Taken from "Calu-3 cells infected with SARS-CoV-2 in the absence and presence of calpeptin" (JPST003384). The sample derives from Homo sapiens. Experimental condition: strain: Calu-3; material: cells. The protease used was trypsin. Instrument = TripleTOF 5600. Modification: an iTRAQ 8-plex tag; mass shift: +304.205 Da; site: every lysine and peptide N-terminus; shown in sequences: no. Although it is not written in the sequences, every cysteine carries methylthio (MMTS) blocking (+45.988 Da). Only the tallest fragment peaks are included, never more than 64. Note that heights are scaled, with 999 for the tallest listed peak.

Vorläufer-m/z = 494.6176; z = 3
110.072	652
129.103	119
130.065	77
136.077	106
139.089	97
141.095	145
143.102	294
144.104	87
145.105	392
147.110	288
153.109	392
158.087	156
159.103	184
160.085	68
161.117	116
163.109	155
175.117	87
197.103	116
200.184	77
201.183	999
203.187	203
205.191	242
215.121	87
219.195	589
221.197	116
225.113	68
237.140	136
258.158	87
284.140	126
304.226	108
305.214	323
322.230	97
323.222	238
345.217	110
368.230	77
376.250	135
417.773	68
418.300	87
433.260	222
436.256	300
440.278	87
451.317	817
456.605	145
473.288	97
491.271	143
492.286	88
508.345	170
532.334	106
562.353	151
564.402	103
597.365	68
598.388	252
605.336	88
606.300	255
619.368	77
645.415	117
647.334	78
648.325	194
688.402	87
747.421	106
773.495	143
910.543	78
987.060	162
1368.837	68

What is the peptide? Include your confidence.
MPDVHFK
Estimated confidence: 90%

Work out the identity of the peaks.
| m/z | ion |
|---|---|
| 110.07 | imm H |
| 305.21 | intact tag |
| 368.23 | y(3)++ |
| 436.26 | b(1)+ |
| 451.32 | y(1)+ |
| 598.39 | y(2)+ |
| 648.33 | b(3)+ |

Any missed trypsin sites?
No.

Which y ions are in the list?
y1, y2 and y3.

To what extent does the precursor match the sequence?
m/z calculated: 494.6180. Resulting error: -0.8 ppm.